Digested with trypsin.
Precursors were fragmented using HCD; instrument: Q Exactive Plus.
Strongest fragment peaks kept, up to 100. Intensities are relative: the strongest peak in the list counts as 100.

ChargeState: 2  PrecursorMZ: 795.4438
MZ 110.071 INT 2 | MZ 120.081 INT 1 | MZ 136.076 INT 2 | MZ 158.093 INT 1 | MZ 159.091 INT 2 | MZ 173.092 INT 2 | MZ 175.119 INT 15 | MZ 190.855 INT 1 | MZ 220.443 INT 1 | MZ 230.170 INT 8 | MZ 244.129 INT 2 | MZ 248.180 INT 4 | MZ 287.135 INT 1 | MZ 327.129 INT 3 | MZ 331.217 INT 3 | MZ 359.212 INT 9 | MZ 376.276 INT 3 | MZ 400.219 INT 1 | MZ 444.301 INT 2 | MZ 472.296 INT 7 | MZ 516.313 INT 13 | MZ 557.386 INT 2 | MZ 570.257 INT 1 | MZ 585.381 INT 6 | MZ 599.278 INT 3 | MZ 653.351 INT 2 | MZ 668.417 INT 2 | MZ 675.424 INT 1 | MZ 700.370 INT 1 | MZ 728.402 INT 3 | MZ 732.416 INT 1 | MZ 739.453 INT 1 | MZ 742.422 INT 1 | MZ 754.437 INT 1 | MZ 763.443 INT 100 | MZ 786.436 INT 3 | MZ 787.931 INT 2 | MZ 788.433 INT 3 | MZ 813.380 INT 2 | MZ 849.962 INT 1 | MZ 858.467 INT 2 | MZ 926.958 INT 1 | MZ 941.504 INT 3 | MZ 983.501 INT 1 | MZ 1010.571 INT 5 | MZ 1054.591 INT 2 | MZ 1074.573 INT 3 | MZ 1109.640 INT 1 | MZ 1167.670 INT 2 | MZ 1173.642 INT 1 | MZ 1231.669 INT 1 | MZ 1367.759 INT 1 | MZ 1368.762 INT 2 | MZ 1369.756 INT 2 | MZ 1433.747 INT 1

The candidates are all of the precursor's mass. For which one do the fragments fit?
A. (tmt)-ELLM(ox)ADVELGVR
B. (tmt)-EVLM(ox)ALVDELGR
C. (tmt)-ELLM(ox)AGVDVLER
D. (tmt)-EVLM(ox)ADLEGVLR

The peptide is (tmt)-ELLM(ox)AGVDVLER (C).

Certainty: 99%
Fragment annotation: y1-NH3 = 158.093 | y1 = 175.119 | cleaved tag = 230.170 | y2-NH3 = 287.135 | a1 = 331.217 | b1 = 359.212 | y3-NH3 = 400.219 | a2 = 444.301 | b2 = 472.296 | y4 = 516.313 | a3 = 557.386 | b3 = 585.381 | b4-CH4SO = 668.417 | b4 = 732.416 | b5-CH4SO = 739.453 | parent-CH4SO^2+ = 763.443 | parent-H2O^2+ = 786.436 | y8 = 858.467 | y9-CH4SO = 941.504 | b8-CH4SO = 1010.571 | y10-CH4SO = 1054.591 | b8 = 1074.573 | b9-CH4SO = 1109.640 | y11-CH4SO = 1167.670 | b9 = 1173.642 | y11 = 1231.669